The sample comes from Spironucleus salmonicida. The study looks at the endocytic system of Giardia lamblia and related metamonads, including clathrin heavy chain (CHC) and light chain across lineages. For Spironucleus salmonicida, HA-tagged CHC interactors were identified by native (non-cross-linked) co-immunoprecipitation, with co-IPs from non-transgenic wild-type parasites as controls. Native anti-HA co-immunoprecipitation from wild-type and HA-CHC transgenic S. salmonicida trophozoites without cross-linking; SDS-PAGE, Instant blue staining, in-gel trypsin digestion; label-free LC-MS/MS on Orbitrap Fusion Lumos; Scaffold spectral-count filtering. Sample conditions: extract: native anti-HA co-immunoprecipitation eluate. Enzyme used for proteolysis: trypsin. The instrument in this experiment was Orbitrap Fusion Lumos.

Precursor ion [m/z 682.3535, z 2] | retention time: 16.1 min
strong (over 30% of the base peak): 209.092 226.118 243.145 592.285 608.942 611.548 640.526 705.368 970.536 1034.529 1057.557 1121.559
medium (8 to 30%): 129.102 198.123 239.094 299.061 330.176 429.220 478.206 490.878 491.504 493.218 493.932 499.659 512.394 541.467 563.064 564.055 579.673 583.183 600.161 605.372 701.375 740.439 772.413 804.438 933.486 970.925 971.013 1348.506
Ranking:
1) NKSTEVIVGM(ox)NR 0.99
PTMs: oxidation on M10 | Molecular formula: C55H98N18O20S | Theoretical neutral mass: 1362.6925 Da | Backbone bonds with an ion: 7 of 11 | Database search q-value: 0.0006 | Protein match: Acetyl-CoA synthetase (SS50377_17557, K7R1J6) | Observed mass: 1362.692 Da | Order taken from the database: N1-K2, G9-R12
Identified fragments:
* 226.118 = b2-NH3
* 243.145 = b2
* 330.176 = b3
* 429.220 = y4-CH4SO
* 493.218 = y4
* 592.285 = y5
* 705.368 = y6
* 740.439 = y7-CH4SO
* 772.413 = b7
* 804.438 = y7
* 933.486 = y8
* 970.536 = y9-CH4SO
* 1034.529 = y9
* 1057.557 = y10-CH4SO
* 1121.559 = y10